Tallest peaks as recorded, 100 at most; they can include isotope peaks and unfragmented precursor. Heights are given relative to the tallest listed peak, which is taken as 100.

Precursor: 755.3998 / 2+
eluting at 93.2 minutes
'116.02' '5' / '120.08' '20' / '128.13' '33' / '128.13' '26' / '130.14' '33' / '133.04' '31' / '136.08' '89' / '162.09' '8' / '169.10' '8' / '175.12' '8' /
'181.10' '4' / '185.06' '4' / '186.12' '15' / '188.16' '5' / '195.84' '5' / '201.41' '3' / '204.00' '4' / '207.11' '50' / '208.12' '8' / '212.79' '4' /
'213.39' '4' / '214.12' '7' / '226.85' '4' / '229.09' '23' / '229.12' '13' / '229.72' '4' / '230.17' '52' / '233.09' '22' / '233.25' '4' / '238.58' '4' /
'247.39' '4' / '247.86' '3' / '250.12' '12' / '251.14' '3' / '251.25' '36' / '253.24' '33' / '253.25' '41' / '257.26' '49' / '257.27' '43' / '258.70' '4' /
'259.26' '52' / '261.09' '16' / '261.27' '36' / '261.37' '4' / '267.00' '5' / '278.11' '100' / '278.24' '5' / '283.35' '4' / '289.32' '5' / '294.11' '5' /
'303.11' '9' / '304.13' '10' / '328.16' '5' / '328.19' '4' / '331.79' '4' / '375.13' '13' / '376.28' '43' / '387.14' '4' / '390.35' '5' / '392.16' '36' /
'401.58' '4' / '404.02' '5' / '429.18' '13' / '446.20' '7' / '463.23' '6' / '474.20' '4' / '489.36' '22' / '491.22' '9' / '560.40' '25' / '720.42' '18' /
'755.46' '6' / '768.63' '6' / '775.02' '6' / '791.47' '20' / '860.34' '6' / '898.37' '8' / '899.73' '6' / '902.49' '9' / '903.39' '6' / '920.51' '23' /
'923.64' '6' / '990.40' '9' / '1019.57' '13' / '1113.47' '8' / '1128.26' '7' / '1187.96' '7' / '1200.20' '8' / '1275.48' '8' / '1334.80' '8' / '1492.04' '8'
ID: YNNVVEAC[+57.0215]ALK[+229.1629]
How sure: 0.99
Mods: carbamidomethylation on C8 and a TMT 6/10/11-plex tag on K11
Formula: C63[13C]4H109N16[15N]O20S
Calculated monoisotopic mass: 1508.7860 Da
Intensity explained: 47%
Bonds covered: 9 of 10
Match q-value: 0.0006
From protein: ABC-type glutathione-S-conjugate transporter (MGAL_10B069087, A0A8B6BQI9)
Location: 743-753
Organism: Mytilus galloprovincialis
Stretches of unproven order: Y1-N2
Fragment matches: 376.28 y1 | 489.36 y2 | 560.40 y3 | 720.42 y4 | 791.47 y5 | 920.51 y6 | 1019.57 y7 | 278.11 b2 | 392.16 b3 | 491.22 b4 | 902.49 y6-H2O | 261.09 b2-NH3 | 375.13 b3-NH3 | 474.20 b4-NH3 | 250.12 a2 | 463.23 a4 | 303.11 internal-AC[+57.0215]A | 328.16 internal-NNV | 328.19 internal-VVE | 133.04 imm(C(cam)) | 136.08 imm(Y) | 230.17 intact tag | 128.13 reporter | 128.13 reporter | 130.14 reporter

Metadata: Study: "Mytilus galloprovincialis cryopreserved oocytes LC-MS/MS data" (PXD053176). The sample under study is from Mytilus galloprovincialis. Experimental condition: material: oocytes; multiplexed conditions: seawater control, DMSO 1.5 M, ethylene glycol 1.5 M, each cryoprotectant with flash freezing or monitored slow freezing; fraction: 2. The proteins had been digested by trypsin. Data acquired on LTQ Orbitrap Elite.